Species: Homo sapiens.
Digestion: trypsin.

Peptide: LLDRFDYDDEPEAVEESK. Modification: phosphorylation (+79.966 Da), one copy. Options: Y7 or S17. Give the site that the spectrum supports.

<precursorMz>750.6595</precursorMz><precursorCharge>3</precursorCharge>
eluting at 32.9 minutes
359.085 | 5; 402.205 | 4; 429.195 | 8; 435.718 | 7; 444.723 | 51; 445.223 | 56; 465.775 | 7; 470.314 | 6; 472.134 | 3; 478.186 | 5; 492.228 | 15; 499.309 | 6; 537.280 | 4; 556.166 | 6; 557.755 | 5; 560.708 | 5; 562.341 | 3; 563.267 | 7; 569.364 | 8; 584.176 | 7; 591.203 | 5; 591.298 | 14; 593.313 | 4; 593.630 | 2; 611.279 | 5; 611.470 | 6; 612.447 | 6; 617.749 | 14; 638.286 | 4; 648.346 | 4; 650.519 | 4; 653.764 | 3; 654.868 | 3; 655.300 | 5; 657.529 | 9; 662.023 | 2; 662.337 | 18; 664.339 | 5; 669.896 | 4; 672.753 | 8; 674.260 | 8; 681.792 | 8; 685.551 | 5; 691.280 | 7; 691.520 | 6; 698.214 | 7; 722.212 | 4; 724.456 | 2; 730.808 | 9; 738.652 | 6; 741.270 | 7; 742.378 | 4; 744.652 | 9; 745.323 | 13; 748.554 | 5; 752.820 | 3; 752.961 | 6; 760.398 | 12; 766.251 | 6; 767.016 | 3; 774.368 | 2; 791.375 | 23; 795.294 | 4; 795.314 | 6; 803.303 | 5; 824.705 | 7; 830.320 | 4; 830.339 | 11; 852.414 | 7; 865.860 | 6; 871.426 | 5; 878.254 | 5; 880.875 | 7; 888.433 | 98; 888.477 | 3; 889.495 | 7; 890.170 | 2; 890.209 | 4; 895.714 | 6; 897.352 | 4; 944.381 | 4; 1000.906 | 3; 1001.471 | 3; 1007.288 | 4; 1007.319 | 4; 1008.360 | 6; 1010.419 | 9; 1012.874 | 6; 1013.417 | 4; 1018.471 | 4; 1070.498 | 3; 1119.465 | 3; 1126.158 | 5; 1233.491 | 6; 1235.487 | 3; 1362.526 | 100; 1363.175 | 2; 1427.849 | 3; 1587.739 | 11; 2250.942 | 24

Take y8²⁺ at 444.723, y8 at 888.433 and b10 at 1362.526: this evidence fits Y7 and not S17. The location is Y7: LLDRFDY[Phospho]DDEPEAVEESK.

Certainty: almost certain, 99%
Peak assignments: 429.195 (int(EAVE)), 435.718 (y8-H2O²⁺), 444.723 (y8²⁺), 445.223 (y8²⁺ isotope), 492.228 (y4), 557.755 (y10-H2O²⁺), 591.298 (y5), 662.337 (y6), 672.753 (b10-H2O²⁺), 742.378 (b6-H2O), 744.652 (p-H2O³⁺), 760.398 (b6), 791.375 (y7), 803.303 (y13²⁺), 830.339 (b13²⁺), 888.433 (y8), 944.381 (b15²⁺), 1233.491 (b9), 1362.526 (b10)